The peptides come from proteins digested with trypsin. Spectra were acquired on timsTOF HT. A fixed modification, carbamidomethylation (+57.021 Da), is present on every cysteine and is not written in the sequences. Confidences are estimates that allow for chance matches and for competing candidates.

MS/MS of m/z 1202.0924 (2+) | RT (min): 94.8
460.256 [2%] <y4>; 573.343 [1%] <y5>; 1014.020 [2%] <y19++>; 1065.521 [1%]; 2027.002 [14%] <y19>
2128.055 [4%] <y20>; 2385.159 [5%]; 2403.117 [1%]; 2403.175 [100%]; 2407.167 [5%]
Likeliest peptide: FQTPPSQGWSTADWAGIIGDIR
Confidence in the match: low, 60%
Also possible: none
Neutral mass: 2402.170 Da